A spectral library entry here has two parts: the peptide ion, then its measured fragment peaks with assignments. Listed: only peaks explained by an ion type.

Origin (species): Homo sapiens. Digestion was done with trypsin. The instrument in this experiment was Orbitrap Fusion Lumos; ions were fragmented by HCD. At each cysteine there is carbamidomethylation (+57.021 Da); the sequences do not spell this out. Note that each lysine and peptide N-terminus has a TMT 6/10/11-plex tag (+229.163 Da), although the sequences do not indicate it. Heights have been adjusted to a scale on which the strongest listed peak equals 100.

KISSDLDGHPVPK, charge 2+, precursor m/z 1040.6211
110.071	2	imm H
230.169	14	intact tag
376.274	4	y1+
473.329	100	y2+
572.402	3	y3+
587.429	13	b1+
609.364	5	b7++
637.873	4	b8++
669.451	35	y4+
697.402	2	b9-H2O++
700.516	6	b2+
706.403	17	b9++
754.930	6	b10++
787.546	2	b3+
804.463	6	b11++
806.512	2	y5+
863.534	15	y6+
874.578	3	b4+
989.605	18	b5+
1031.621	8	precursor-H2O++
1091.646	6	y8+
1102.690	3	b6+
1217.720	29	b7+
1274.743	13	b8+
1380.747	2	y11+
1383.806	10	a9+
1393.783	2	b9-H2O+
1411.800	23	b9+
1508.854	4	b10+
1579.929	7	a11+
1607.922	10	b11+
Reliability: very high, 99%

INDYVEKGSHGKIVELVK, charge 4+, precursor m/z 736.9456
136.075	8	imm Y
230.170	100	intact tag
315.259	18	a1+
343.256	30	b1+
376.276	44	y1+
475.343	19	y2+
572.325	49	b3+
588.429	17	y3+
660.889	14	b7++
661.420	15	y12+++
672.456	22	y8++
672.722	26	b12+++
704.449	9	y13+++
710.422	9	b13+++
717.470	19	y4+
732.683	13	precursor-NH3++++
732.931	18	precursor-NH3++++ isotope
743.431	16	b14+++
786.454	20	b15+++
791.820	41	y15+++
813.010	16	y11++
816.536	24	y5+
824.145	16	b16+++
857.173	11	b17+++
868.186	12	y17+++
963.495	11	b6+
Reliability: very high, 99%

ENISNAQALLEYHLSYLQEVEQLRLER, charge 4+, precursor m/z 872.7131
110.071	75	imm H
136.075	29	imm Y
175.118	43	y1+
200.103	16	internal AQ
230.170	47	intact tag
251.150	18	internal HL
301.129	18	internal YH
430.172	13	internal EYH
473.256	35	b2+
543.253	12	internal LEYH
558.344	15	a3+
586.339	69	b3+
638.349	23	y15+++
655.360	19	b4-H2O+
673.373	43	b4+
706.898	16	y11++
787.414	80	b5+
814.491	13	y6+
831.944	95	y13++
858.452	67	b6+
868.469	12	precursor-NH3++++
888.485	100	y14++
926.508	15	y7-NH3+
957.014	83	b15++
986.513	41	b7+
1038.545	71	b16++
1057.547	68	b8+
1094.063	21	y17-H2O++
1103.069	70	y17++
1159.608	69	y18++
1170.630	31	b9+
1216.154	19	y19++
1251.668	45	y20++
Reliability: very high, 99%

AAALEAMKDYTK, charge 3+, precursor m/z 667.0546
230.170	100	intact tag
273.212	14	a1+
301.207	35	b1+
344.251	9	a2+
372.245	27	b2+
376.275	24	y1+
443.282	34	b3+
477.324	15	y2+
556.365	21	b4+
556.842	6	y5++
622.363	7	y6++
622.870	10	b8++
640.386	44	y3+
657.877	18	y7++
658.382	20	y7++ isotope
661.382	12	precursor-NH3+++
680.388	36	b9++
680.889	45	b9++ isotope
685.406	27	b5+
722.395	9	y8++
722.903	9	y8++ isotope
755.414	22	y4+
756.434	18	b6+
778.939	10	y9++
779.440	16	y9++ isotope
814.464	9	y10++
814.962	15	y10++ isotope
849.975	14	y11++
850.480	21	y11++ isotope
887.489	7	b7+
Reliability: very high, 99%